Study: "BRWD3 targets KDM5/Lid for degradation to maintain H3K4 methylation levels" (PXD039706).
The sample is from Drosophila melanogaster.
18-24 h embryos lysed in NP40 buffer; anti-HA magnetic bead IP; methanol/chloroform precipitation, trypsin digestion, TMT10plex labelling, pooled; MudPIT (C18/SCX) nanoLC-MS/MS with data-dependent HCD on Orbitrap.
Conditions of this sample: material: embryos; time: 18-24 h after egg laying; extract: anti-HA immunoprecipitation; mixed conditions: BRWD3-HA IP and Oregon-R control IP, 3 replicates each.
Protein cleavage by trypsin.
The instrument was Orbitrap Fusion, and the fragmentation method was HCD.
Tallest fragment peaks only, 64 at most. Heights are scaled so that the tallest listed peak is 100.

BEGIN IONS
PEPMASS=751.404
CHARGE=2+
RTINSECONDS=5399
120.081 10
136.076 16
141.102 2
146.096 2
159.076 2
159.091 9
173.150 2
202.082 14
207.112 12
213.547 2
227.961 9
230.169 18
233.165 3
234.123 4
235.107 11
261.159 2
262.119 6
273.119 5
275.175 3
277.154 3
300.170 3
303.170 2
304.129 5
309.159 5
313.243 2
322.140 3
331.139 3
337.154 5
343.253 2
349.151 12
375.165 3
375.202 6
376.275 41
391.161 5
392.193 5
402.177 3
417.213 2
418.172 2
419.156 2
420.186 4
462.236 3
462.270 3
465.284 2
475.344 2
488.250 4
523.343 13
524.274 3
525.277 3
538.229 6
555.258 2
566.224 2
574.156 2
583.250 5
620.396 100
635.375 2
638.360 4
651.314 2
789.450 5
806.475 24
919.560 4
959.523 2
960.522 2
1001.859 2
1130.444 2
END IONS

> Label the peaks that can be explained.
y1 = 376.275 | y2 = 523.343 | y3 = 620.396 | y4 = 806.475 | y5 = 919.560 | b2 = 235.107 | b3 = 322.140 | b5 = 583.250 | y4-NH3 = 789.450 | b3-H2O = 304.129 | b4-H2O = 418.172 | b4-NH3 = 419.156 | b5-NH3 = 566.224 | a2 = 207.112 | a5 = 555.258 | AS internal = 159.076 | SN internal = 202.082 | FL-CO internal = 233.165 | NF-CO internal = 234.123 | FL internal = 261.159 | NF internal = 262.119 | ASN internal = 273.119 | LW internal = 300.170 | SNF-H2O internal = 331.139 | SNF internal = 349.151 | NFL internal = 375.202 | ASNF internal = 420.186 | SNFL internal = 462.236 | imm. F = 120.081 | imm. Y = 136.076 | imm. W = 159.091 | cleaved tag = 230.169

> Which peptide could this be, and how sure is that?
#1 YASNFLWPFK(tmt) (very strong)

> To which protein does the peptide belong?
Large ribosomal subunit protein uL30 (RpL7, P32100), residues 207 to 216.

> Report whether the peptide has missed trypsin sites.
None.

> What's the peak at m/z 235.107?
The peak at m/z 235.107 belongs to b2, i.e. the first 2 residues (YA), charge 1+.

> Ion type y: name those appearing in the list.
y1, y2, y3, y4 and y5.